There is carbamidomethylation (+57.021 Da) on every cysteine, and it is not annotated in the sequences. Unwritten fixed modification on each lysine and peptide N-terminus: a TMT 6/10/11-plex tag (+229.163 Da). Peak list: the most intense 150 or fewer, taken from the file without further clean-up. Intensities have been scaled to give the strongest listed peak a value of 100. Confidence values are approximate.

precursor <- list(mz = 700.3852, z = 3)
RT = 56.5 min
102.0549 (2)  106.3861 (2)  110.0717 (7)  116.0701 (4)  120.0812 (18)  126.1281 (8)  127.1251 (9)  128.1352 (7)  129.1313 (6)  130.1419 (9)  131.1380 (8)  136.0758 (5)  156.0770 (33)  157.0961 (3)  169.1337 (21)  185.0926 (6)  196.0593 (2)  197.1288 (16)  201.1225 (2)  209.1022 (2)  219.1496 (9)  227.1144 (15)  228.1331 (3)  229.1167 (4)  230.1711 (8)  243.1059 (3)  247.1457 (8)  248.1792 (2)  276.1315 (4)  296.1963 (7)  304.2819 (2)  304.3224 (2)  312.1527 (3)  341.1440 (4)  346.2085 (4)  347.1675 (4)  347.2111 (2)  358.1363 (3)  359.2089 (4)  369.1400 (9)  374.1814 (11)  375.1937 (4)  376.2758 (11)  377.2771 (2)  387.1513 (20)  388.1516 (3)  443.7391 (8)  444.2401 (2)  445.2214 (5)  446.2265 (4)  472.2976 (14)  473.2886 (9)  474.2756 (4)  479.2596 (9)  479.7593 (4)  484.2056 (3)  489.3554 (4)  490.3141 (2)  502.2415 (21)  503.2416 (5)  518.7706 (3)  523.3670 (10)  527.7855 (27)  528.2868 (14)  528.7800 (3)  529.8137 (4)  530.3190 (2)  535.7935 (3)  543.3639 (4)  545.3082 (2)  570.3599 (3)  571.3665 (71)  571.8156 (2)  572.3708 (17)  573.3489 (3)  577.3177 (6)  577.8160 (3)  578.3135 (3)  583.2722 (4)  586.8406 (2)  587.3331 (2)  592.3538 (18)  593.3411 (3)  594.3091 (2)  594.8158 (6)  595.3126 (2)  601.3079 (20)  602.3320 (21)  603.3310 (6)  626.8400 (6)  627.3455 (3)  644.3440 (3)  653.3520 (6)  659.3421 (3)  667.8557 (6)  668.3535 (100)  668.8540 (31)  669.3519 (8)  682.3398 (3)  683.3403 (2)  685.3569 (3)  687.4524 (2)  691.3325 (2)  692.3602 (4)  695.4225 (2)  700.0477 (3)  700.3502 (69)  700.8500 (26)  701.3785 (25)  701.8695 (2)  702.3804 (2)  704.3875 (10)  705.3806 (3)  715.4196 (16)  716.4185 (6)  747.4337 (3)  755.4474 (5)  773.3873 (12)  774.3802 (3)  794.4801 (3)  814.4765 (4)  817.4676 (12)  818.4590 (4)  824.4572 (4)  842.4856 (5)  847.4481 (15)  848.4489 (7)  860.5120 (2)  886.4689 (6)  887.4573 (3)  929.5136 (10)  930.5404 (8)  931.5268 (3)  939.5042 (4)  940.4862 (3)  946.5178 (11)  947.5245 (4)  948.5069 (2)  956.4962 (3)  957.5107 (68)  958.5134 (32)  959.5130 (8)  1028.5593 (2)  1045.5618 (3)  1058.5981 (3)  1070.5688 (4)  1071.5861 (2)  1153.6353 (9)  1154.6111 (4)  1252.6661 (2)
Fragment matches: 102.0549 [immonium E]; 110.0717 [immonium H]; 120.0812 [immonium F]; 126.1281 [reporter ion]; 127.1251 [reporter ion]; 128.1352 [reporter ion]; 129.1313 [reporter ion]; 130.1419 [reporter ion]; 131.1380 [reporter ion]; 156.0770 [y1]; 209.1022 [y2-H2O]; 227.1144 [y2]; 228.1331 [internal VGA]; 230.1711 [cleaved tag]; 296.1963 [internal PVV]; 359.2089 [b1]; 374.1814 [y3]; 387.1513 [internal PSSD]; 388.1516 [internal PSSD iso1]; 445.2214 [y4]; 472.2976 [b2]; 484.2056 [internal PSSDP]; 502.2415 [y5]; 503.2416 [y5 iso1]; 571.3665 [b3]; 571.8156 [y11^2+]; 572.3708 [b3 iso1]; 583.2722 [internal PSSDPV]; 601.3079 [y6]; 755.4474 [b5]; 842.4856 [b6]; 847.4481 [y8]; 848.4489 [y8 iso1]; 929.5136 [a7]; 939.5042 [b7-H2O]; 946.5178 [y9]; 947.5245 [y9 iso1]; 957.5107 [b7]; 958.5134 [b7 iso1]; 959.5130 [b7 iso2]; 1153.6353 [b9]
Plausible peptides: {"ELVPSSDPVVFVVGAFAH": "99%"}
Elemental formula: C96[13C]4H152N21[15N]O27
Calculated mass: 2098.1302 Da
Bond coverage: 14 of 17
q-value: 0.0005
Observed mass: 2098.134 Da
Specificity: one end was not made by the enzyme
Residues the ladder does not order: P4-S5, P8-V9, F11-V12

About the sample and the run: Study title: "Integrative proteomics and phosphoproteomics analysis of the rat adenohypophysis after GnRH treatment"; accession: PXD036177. The sample originates from Rattus norvegicus. Experimental condition: material: adenohypophysis; multiplexed conditions: negative control and GnRH (gonadorelin) treated. Proteins were subjected to digestion with trypsin. Fragmentation was carried out by HCD, with Q Exactive HF as the instrument.